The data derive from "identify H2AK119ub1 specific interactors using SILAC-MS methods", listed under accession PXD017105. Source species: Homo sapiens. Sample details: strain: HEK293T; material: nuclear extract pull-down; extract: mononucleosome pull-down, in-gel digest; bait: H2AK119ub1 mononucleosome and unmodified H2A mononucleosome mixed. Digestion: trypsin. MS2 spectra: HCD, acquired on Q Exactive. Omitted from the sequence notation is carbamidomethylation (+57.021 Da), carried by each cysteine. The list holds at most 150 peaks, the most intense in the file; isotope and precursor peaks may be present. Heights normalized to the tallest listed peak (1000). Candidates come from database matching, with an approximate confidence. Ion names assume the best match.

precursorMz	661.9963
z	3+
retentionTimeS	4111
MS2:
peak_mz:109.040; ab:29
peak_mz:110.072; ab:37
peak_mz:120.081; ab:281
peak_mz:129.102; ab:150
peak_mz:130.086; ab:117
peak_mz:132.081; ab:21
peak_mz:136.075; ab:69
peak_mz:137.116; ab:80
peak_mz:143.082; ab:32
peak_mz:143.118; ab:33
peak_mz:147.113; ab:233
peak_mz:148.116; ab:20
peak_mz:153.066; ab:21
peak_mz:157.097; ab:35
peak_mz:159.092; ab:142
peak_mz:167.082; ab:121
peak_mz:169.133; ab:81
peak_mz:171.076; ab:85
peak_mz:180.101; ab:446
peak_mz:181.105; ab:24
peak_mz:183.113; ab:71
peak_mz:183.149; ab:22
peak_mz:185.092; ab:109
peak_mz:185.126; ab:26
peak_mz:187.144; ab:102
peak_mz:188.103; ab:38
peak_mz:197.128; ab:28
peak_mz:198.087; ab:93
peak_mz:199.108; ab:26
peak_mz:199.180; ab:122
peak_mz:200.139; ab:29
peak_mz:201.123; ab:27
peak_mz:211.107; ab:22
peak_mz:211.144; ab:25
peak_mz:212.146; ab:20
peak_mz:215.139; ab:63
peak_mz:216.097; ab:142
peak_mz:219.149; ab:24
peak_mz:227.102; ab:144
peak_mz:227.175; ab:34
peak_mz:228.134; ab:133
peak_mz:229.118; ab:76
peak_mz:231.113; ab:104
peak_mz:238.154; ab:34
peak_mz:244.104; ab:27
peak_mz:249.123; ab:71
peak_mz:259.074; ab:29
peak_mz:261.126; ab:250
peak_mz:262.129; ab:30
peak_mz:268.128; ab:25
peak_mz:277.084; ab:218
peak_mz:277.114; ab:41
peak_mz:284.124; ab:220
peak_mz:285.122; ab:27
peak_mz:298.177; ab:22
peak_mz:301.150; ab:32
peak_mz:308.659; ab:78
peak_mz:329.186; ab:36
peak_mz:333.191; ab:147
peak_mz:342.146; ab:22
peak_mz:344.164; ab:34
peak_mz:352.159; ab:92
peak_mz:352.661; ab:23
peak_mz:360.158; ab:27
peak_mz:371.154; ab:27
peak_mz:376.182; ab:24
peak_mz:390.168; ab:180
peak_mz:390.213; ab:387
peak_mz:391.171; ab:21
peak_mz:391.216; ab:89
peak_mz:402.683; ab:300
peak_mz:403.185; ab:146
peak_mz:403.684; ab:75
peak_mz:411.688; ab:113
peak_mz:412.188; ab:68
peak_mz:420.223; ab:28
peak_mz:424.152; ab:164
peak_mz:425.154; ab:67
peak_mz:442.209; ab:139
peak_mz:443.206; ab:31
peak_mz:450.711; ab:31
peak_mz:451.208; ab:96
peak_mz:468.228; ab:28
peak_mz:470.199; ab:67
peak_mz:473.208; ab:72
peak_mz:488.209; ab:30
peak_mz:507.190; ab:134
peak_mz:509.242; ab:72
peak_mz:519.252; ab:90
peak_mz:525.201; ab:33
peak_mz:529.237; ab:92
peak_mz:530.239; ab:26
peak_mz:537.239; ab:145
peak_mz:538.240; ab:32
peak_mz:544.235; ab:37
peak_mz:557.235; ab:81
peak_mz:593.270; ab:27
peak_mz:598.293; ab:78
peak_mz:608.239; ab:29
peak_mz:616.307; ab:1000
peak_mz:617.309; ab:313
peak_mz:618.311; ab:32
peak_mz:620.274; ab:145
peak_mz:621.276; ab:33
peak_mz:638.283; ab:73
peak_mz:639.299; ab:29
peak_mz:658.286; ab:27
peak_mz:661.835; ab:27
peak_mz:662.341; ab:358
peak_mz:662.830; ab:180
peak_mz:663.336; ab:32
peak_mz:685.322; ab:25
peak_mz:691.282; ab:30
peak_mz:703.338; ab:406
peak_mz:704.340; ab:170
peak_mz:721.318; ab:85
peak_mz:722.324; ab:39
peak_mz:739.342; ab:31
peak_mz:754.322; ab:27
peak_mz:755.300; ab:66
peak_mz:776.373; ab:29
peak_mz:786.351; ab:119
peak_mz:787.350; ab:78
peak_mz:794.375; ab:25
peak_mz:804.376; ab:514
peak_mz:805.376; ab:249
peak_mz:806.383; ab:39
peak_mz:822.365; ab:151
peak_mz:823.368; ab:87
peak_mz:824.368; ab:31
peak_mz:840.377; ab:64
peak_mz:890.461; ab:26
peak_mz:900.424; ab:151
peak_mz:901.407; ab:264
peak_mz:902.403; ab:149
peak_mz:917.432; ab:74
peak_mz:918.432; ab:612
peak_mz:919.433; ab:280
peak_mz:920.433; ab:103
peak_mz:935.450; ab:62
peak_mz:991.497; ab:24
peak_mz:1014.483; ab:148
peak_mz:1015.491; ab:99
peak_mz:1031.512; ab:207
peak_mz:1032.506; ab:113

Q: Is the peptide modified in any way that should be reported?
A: Yes, it has oxidation on M2.

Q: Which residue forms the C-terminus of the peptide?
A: Lysine (K)

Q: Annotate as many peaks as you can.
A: {"147.113": "y(1) +K", "333.191": "y(2) +W", "390.213": "y(3) +G", "519.252": "y(4) +E", "616.307": "y(5) +P", "308.659": "y(5)++", "703.338": "y(6) +S", "804.376": "y(7) +T", "918.432": "y(8) +N", "1031.512": "y(9) +L", "261.126": "b(2) +IM[Oxidation]", "390.168": "b(3) +E", "537.239": "b(4) +F", "638.283": "b(5) +T", "840.377": "b(7) +TT", "129.102": "y(1)-H2O", "130.086": "y(1)-NH3", "598.293": "y(5)-H2O", "685.322": "y(6)-H2O", "900.424": "y(8)-H2O", "901.407": "y(8)-NH3", "450.711": "y(8)-H2O++", "451.208": "y(8)-NH3++", "1014.483": "y(9)-NH3", "197.128": "b(2)-CH4SO", "620.274": "b(5)-H2O", "721.318": "b(6)-H2O", "822.365": "b(7)-H2O", "935.450": "b(8)-H2O", "509.242": "a(4)", "157.097": "internal SP-CO", "167.082": "internal SP-H2O", "185.092": "internal SP", "187.144": "internal TL-CO", "188.103": "internal NT-CO", "198.087": "internal NT-H2O", "199.108": "internal PE-CO", "199.180": "internal LL-CO", "200.139": "internal LN-CO", "215.139": "internal TL", "216.097": "internal NT", "227.102": "internal PE", "227.175": "internal LL", "228.134": "internal LN", "231.113": "internal FT-H2O", "249.123": "internal FT", "259.074": "internal M[Oxidation]E-H2O", "277.084": "internal M[Oxidation]E", "284.124": "internal PEG", "371.154": "internal SPEG", "424.152": "internal M[Oxidation]EF", "470.199": "internal PEGW", "525.201": "internal M[Oxidation]EFT", "120.081": "immonium F", "159.092": "immonium W", "148.116": "y(1) M+1", "262.129": "b(2) M+1", "391.171": "b(3) M+1", "391.216": "y(3) M+1", "425.154": "internal M[Oxidation]EF M+1", "538.240": "b(4) M+1", "617.309": "y(5) M+1", "618.311": "y(5) M+2", "621.276": "b(5)-H2O M+1", "704.340": "y(6) M+1", "722.324": "b(6)-H2O M+1", "805.376": "y(7) M+1", "806.383": "y(7) M+2", "823.368": "b(7)-H2O M+1", "824.368": "b(7)-H2O M+2", "902.403": "y(8)-NH3 M+1", "919.433": "y(8) M+1", "920.433": "y(8) M+2", "1015.491": "y(9)-NH3 M+1", "1032.506": "y(9) M+1"}

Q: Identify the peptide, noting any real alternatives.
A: IM[Oxidation]EFTTTLLNTSPEGWK, probability 99%